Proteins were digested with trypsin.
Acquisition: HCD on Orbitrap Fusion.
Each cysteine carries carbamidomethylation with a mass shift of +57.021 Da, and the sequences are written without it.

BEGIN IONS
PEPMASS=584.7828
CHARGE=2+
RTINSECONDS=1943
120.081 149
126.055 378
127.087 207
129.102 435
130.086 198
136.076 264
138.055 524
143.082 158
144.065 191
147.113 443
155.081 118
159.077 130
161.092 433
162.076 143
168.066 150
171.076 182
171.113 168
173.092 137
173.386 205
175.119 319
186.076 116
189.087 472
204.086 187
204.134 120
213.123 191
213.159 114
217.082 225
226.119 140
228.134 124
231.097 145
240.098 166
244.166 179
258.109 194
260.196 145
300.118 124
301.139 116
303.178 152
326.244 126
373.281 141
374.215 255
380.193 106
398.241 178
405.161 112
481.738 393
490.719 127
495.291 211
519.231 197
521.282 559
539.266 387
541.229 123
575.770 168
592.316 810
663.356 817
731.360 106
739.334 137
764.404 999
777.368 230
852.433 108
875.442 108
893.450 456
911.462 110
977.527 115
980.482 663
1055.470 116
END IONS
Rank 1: TSSETAAFAGAR (99%)
Formula: C48H77N15O19
Monoisotopic mass: 1167.5520 Da
Intensity explained: 50%
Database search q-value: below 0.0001
Peak identities:
  175.119 y1 +R
  303.178 y3 +GA
  374.215 y4 +A
  521.282 y5 +F
  592.316 y6 +A
  663.356 y7 +A
  764.404 y8 +T
  893.450 y9 +E
  980.482 y10 +S
  189.087 b2 +TS
  405.161 b4 +SE
  875.442 y9-H2O
  481.738 y10-H2O++
  171.076 b2-H2O
  258.109 b3-H2O
  161.092 a2
  143.082 int AA
  155.081 int TA-H2O
  173.092 int TA
  217.082 int SE
  231.097 int ET
  120.081 imm. F